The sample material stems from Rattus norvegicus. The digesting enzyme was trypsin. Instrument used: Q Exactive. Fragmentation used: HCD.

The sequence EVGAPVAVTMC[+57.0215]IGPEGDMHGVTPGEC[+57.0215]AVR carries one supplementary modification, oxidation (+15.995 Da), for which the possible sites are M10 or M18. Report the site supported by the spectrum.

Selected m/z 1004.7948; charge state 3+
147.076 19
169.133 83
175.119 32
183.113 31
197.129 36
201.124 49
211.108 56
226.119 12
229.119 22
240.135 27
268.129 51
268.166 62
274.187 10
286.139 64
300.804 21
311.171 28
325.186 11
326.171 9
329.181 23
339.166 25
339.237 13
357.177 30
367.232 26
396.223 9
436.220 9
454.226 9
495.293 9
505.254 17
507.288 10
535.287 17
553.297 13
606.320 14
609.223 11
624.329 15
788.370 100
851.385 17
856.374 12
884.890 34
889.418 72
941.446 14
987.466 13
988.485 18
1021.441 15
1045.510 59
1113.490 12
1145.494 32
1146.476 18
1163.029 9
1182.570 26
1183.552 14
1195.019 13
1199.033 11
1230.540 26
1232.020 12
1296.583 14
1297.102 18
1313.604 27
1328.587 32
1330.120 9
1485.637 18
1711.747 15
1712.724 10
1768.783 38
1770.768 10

Fits M10, not M18: y17^2 at 884.890, y12 at 1313.604 and y17 at 1768.783. The modification resides on M10; written in full, EVGAPVAVTM[+15.9949]C[+57.0215]IGPEGDMHGVTPGEC[+57.0215]AVR.

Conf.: 99%
Fragment ions:
m/z 175.119: y1
m/z 274.187: y2
m/z 505.254: y4
m/z 788.370: y7
m/z 889.418: y8
m/z 988.485: y9
m/z 1045.510: y10
m/z 1182.570: y11
m/z 1313.604: y12
m/z 1485.637: y14
m/z 1711.747: y16
m/z 856.374: y16^2
m/z 1768.783: y17
m/z 884.890: y17^2
m/z 1021.441: y19^2
m/z 1145.494: y21^2
m/z 1195.019: y22^2
m/z 1230.540: y23^2
m/z 1328.587: y25^2
m/z 229.119: b2
m/z 286.139: b3
m/z 357.177: b4
m/z 454.226: b5
m/z 553.297: b6
m/z 624.329: b7
m/z 1296.583: y12-NH3
m/z 1163.029: y22-CH4SO^2
m/z 211.108: b2-H2O
m/z 268.129: b3-H2O
m/z 339.166: b4-H2O
m/z 436.220: b5-H2O
m/z 535.287: b6-H2O
m/z 606.320: b7-H2O
m/z 1113.490: b11-H2O
m/z 201.124: a2
m/z 329.181: a4
m/z 169.133: int(PV-CO)
m/z 197.129: int(PV)
m/z 226.119: int(GAP)
m/z 268.166: int(APV)
m/z 325.186: int(VGAP)
m/z 367.232: int(PVAV)